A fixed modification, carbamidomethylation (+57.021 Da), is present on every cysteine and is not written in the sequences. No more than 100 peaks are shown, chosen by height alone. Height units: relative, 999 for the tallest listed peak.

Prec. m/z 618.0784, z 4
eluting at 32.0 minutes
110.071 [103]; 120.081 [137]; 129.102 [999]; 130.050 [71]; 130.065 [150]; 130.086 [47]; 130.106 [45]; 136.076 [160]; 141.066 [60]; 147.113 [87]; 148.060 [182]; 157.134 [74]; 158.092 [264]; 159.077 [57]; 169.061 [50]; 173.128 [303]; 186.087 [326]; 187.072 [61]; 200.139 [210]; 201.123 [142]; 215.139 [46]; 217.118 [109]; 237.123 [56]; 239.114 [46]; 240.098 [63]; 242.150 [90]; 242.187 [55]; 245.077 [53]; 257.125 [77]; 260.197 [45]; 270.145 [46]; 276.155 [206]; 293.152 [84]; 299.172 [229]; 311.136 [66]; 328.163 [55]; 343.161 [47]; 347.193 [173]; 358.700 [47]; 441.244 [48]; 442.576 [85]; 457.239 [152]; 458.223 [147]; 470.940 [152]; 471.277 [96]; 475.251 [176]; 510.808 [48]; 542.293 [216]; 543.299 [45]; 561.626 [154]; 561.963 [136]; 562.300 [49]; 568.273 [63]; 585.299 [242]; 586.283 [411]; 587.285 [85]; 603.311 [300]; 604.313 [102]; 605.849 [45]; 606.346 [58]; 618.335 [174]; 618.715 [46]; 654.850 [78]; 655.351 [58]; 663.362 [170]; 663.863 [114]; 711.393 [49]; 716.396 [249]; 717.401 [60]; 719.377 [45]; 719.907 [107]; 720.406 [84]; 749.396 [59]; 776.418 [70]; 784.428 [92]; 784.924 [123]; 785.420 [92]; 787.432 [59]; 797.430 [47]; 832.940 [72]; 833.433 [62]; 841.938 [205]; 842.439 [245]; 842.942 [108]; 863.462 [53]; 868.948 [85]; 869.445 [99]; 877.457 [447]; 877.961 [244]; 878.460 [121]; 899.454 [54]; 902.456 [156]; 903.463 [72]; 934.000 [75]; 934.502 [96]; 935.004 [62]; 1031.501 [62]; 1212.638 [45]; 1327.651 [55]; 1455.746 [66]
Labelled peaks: 148.060 [y1], 276.155 [y2], 347.193 [y3], 475.251 [y4], 603.311 [y5], 716.396 [y6], 358.700 [y6²⁺], 787.432 [y7], 902.456 [y8], 1031.501 [y9], 186.087 [b2], 299.172 [b3], 542.293 [b5], 605.849 [b11²⁺], 663.362 [b12²⁺], 442.576 [b12³⁺], 719.907 [b13²⁺], 784.428 [b14²⁺], 841.938 [b15²⁺], 561.626 [b15³⁺], 877.457 [b16²⁺], 934.000 [b17²⁺], 130.050 [y1-H2O], 457.239 [y4-H2O], 458.223 [y4-NH3], 586.283 [y5-NH3], 293.152 [y5-H2O²⁺], 169.061 [b2-NH3], 654.850 [b12-NH3²⁺], 711.393 [b13-NH3²⁺], 832.940 [b15-H2O²⁺], 868.948 [b16-NH3²⁺], 158.092 [a2], 159.077 [internal-DA-CO], 187.072 [internal-DA], 200.139 [internal-AK], 242.150 [internal-LQ], 242.187 [internal-LK], 245.077 [internal-ED], 257.125 [internal-QQ], 328.163 [internal-QQA], 343.161 [internal-LND], 441.244 [internal-ALQQ], 543.299 [b5 M+1], 561.963 [b15³⁺ M+1], 562.300 [b15³⁺ M+2], 587.285 [y5-NH3 M+1], 604.313 [y5 M+1], 606.346 [b11²⁺ M+1], 655.351 [b12-NH3²⁺ M+1], 663.863 [b12²⁺ M+1], 717.401 [y6 M+1], 720.406 [b13²⁺ M+1], 784.924 [b14²⁺ M+1], 785.420 [b14²⁺ M+2], 842.439 [b15²⁺ M+1], 842.942 [b15²⁺ M+2], 869.445 [b16-NH3²⁺ M+1], 877.961 [b16²⁺ M+1], 878.460 [b16²⁺ M+2], 903.463 [y8 M+1], 934.502 [b17²⁺ M+1], 935.004 [b17²⁺ M+2]
Likeliest peptide: NALKDAKNKLNDLEDALQQAKE
Confidence in the match: 99%
Molecular formula: C104H177N31O38; Calculated mass: 2468.2871 Da; Explained intensity: 66%; Bond coverage: 14 of 21; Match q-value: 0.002

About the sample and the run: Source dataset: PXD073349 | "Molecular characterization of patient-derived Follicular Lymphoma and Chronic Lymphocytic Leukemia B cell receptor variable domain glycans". In terms of species, the sample is from Homo sapiens. Sample details: material: B cell receptor immunoglobulin (gel band); isotype: IgM. Protease: Glu-C. Analysis was carried out on Orbitrap Exploris 480.